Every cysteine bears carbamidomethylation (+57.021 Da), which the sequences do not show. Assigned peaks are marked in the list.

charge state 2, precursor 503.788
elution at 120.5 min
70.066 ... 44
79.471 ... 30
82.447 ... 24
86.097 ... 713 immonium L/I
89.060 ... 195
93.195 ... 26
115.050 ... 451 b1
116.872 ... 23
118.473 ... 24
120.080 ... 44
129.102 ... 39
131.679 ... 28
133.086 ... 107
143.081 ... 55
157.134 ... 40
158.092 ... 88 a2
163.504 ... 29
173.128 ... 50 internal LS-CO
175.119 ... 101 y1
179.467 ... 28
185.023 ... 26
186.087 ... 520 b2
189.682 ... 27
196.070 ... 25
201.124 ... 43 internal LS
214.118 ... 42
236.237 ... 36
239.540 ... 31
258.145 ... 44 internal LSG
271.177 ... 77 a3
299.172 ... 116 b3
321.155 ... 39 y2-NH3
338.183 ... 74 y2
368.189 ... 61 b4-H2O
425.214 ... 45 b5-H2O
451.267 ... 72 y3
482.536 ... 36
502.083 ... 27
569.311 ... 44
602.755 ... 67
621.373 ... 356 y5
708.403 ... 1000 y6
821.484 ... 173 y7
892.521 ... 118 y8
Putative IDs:
- (carb)-AALSGLLYR: 90%
Mods: carbamylation on the N-terminus; Share of listed intensity explained: 79%; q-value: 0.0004; Protein match: Trifunctional enzyme subunit beta, mitochondrial (Hadhb, Q60587); Protein positions: 83-91; Measured neutral mass: 1005.561 Da; Stretches of unproven order: G5-L6

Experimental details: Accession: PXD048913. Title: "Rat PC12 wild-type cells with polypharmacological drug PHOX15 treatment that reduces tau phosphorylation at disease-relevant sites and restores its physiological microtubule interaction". Biological source: Rattus norvegicus. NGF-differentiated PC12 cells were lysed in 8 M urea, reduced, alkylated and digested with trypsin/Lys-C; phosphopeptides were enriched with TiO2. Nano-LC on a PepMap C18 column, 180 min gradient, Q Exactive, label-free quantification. Digested with trypsin. These spectra were measured on Q Exactive.